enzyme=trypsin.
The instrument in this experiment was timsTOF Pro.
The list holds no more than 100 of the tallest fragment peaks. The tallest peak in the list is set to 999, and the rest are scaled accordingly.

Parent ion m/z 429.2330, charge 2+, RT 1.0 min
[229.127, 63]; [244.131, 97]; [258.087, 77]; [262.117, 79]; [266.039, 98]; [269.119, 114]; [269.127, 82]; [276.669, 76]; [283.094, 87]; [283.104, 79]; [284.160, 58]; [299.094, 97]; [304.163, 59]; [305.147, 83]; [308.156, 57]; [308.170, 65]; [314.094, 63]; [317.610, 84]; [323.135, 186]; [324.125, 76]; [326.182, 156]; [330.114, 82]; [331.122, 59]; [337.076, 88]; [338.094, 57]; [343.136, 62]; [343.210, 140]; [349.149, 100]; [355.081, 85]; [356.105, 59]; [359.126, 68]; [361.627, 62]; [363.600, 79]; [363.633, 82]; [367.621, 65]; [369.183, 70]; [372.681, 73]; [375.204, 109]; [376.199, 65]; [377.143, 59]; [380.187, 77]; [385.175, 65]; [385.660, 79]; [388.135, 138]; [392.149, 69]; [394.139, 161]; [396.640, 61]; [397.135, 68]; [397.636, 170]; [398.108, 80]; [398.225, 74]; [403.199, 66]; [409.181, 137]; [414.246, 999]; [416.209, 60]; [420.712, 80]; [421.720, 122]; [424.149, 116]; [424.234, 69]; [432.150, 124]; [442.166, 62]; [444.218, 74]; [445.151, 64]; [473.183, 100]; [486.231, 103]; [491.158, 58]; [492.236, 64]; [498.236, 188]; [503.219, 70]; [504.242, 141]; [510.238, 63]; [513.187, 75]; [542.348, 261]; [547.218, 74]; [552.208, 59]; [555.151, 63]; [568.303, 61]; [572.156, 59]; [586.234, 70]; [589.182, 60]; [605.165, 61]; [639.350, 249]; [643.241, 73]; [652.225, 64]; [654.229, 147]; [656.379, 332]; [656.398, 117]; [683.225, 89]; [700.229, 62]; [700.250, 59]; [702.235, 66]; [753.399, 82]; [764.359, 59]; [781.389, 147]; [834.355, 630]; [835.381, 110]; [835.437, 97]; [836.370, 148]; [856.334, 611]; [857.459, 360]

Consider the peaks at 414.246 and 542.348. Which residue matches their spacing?
The spacing comes out at 128.102. That corresponds to lysine (K), residue mass 128.095.

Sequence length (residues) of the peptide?
8 residues.

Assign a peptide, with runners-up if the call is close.
SNNKAPAR - 98%

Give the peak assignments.
y2-NH3	229.127
b3-NH3	299.094
y3-NH3	326.182
y3	343.210
y4	414.246
precursor-NH3++	420.712
b4	444.218
b5-NH3	498.236
y5	542.348
y6-NH3	639.350
y6	656.379
y7-NH3	753.399
precursor	857.459

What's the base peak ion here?
Identity of m/z 414.246: y4 - the last 4 residues (APAR), charge 1+.